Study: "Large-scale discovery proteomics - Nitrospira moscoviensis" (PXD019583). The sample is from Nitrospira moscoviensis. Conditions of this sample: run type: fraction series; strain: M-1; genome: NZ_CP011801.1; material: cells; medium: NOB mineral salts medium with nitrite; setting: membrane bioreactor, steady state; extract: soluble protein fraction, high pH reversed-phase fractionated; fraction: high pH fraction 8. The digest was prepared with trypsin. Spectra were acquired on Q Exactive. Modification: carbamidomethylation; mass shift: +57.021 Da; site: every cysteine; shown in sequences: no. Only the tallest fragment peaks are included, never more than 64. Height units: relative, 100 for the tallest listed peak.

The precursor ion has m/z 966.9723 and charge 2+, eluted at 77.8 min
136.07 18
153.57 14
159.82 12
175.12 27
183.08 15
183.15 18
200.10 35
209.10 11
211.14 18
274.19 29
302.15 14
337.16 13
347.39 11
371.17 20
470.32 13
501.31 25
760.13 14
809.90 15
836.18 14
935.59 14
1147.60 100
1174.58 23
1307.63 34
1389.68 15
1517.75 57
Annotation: 175.12 [y1], 501.31 [y5], 1147.60 [y11], 1307.63 [y12], 1517.75 [y14], 200.10 [b2], 183.08 [b2-NH3], 183.15 [internal PL-CO], 211.14 [internal PL], 371.17 [internal PLC]
Candidate: AQSEPLCPSLSFDAALAR
Assignment confidence: probable
Runners-up: nothing close
Modifications: only the fixed ones | Calculated monoisotopic mass: 1931.9411 Da | Share of listed intensity explained: 60% | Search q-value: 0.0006 | Protein: Glutathionylspermidine synthase pre-ATP-grasp-like domain-containing protein (NITMOv2_4077, A0A0K2GHR0) | Location: 2-19 | Species: Nitrospira moscoviensis | Measured neutral mass: 1931.930 Da | Residues whose order the peaks leave open: A1-Q2, S3-E4, P5-L6, P8-D13, A14-A17